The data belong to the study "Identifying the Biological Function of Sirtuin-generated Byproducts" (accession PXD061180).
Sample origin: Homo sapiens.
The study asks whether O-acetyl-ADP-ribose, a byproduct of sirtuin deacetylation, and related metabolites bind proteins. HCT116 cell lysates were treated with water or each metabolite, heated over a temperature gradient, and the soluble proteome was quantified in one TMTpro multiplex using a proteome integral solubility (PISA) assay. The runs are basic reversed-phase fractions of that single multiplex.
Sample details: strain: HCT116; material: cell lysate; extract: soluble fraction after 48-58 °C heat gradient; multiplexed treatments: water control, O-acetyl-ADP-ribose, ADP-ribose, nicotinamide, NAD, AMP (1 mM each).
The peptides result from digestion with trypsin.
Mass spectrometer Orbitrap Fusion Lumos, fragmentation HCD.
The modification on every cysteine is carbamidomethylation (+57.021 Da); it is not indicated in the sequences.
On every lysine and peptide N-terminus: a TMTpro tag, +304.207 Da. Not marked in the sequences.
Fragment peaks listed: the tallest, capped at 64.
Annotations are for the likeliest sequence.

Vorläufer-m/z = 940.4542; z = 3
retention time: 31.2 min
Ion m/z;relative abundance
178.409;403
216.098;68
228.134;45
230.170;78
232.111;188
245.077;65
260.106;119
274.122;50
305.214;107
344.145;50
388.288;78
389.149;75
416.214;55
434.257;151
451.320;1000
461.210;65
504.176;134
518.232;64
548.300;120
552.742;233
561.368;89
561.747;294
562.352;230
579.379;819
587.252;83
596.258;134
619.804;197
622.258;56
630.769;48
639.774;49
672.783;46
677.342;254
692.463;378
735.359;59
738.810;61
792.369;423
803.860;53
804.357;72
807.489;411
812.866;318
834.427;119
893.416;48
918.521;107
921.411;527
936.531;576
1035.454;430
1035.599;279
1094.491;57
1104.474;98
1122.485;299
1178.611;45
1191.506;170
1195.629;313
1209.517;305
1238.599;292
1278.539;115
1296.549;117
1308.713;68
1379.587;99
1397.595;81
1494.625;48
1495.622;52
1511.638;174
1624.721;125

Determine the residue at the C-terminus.
Lysine, symbol K.

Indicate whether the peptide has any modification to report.
No modification to report.

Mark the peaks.
int(TN) at 216.098, int(NL) at 228.134, int(CV-CO) at 232.111, int(ED) at 245.077, int(CV) at 260.106, int(LC) at 274.122, intact tag at 305.214, int(VED) at 344.145, int(CVE) at 389.149, int(STNL) at 416.214, b1 at 434.257, y1 at 451.320, int(CVED) at 504.176, b2 at 548.300, y2-H2O at 561.368, y2-NH3 at 562.352, y2 at 579.379, b3 at 677.342, y3 at 692.463, b4 at 792.369, y4 at 807.489, a5 at 893.416, y5-H2O at 918.521, b5 at 921.411, y5 at 936.531, b6 at 1035.454, y6 at 1035.599, a7 at 1094.491, b7-H2O at 1104.474, b7 at 1122.485, y7-NH3 at 1178.611, b8-H2O at 1191.506, y7 at 1195.629, b8 at 1209.517, b9-H2O at 1278.539, b9 at 1296.549, y8 at 1308.713, b10-H2O at 1379.587, b10 at 1397.595, b11-NH3 at 1494.625, b11-NH3 isotope at 1495.622, b11 at 1511.638, b12 at 1624.721

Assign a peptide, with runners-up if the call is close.
ENEDENSSSTNLCVEDLQK
Conf.: almost certain
Runners-up: -

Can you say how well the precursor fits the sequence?
The theoretical value, m/z 940.4547, yields a relative error of -0.6 ppm.

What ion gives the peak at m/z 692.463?
The peak at m/z 692.463 is y3: the last 3 residues (LQK), charge 1+.

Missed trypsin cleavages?
It has none.

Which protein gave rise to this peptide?
Lymphoid-specific helicase (HELLS, Q9NRZ9), residues 157 to 175.